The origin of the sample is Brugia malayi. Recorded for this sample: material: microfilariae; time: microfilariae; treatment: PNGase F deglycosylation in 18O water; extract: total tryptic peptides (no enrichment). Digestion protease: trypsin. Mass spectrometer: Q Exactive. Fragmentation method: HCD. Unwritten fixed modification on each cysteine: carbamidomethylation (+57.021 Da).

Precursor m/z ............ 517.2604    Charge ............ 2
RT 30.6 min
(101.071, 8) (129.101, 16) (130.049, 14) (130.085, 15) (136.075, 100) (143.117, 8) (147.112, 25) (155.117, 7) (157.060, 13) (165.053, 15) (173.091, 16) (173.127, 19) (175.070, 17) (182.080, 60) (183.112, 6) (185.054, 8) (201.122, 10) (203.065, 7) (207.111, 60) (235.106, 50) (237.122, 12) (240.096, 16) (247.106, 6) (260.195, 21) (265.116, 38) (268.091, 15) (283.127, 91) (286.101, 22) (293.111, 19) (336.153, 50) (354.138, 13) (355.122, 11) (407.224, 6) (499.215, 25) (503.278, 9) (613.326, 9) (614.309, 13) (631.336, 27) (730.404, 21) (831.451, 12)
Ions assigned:
* 147.112 = y1 +K
* 260.195 = y2 +I
* 503.278 = y4 +QD
* 631.336 = y5 +Q
* 730.404 = y6 +V
* 831.451 = y7 +T
* 203.065 = b2 +DS
* 129.101 = y1-H2O
* 130.085 = y1-NH3
* 613.326 = y5-H2O
* 614.309 = y5-NH3
* 407.224 = y7-H2O++
* 185.054 = b2-H2O
* 286.101 = b3-H2O
* 175.070 = a2
* 101.071 = imm. Q
What it could be:
#1 DSTVQQDIK	near certain
Modified residues: none
Molecular formula: C42H72N12O18
Calculated monoisotopic mass: 1032.5088 Da
Precursor error: -2.4 ppm
Intensity explained: 26%
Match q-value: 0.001
Source protein: Endoplasmic reticulum chaperone BIP (Bm13661, A0A0H5S5G0)
Protein positions: 120-128
Organism: Brugia malayi
Precursor neutral mass: 1032.506 Da
Order not shown by the fragments: D1-S2, Q6-D7